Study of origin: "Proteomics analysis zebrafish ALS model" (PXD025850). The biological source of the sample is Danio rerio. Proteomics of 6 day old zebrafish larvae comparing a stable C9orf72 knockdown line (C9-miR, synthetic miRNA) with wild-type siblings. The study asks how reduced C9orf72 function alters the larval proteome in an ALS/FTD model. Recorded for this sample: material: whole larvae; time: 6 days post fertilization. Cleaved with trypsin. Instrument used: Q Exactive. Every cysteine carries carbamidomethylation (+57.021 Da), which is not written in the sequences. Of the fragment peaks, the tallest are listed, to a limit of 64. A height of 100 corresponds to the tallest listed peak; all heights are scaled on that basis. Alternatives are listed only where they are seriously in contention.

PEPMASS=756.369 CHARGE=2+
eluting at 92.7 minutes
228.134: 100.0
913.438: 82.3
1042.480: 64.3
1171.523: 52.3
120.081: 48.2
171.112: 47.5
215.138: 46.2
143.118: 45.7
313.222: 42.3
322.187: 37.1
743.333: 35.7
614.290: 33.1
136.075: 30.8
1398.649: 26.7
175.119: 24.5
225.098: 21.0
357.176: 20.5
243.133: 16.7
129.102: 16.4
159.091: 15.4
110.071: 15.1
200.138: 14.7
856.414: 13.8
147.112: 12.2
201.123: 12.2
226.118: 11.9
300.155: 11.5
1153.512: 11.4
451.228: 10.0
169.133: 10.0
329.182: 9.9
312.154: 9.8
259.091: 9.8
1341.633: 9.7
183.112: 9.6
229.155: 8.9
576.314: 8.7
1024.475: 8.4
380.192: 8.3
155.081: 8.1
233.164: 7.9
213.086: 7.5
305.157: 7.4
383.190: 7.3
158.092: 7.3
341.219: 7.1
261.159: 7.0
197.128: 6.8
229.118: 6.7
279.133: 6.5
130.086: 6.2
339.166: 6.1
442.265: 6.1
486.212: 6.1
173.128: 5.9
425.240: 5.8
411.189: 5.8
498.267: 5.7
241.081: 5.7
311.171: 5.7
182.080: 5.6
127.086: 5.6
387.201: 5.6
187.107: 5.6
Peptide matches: {"IGGLEEGIEYEFR": 0.99}
Monoisotopic mass: 1510.7304 Da
Intensity explained: 74%
Bond coverage: 12 of 12
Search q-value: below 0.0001
Species: Danio rerio
Observed mass: 1510.723 Da
Order not fixed by the main ion series: none
Assigned peaks: [(120.081, "imm. F"), (136.075, "imm. Y"), (143.118, "a2"), (158.092, "y1-17"), (171.112, "b2"), (175.119, "y1"), (200.138, "a3"), (215.138, "internal LE-28"), (228.134, "b3"), (241.081, "internal EE-18"), (243.133, "internal LE"), (259.091, "internal EE"), (300.155, "internal GLE"), (305.157, "y2-17"), (313.222, "a4"), (322.187, "y2"), (341.219, "b4"), (357.176, "internal GGLE"), (451.228, "y3"), (614.290, "y4"), (743.333, "y5"), (856.414, "y6"), (913.438, "y7"), (1024.475, "y8-18"), (1042.480, "y8"), (1153.512, "y9-18"), (1171.523, "y9"), (1341.633, "y11"), (1398.649, "y12")]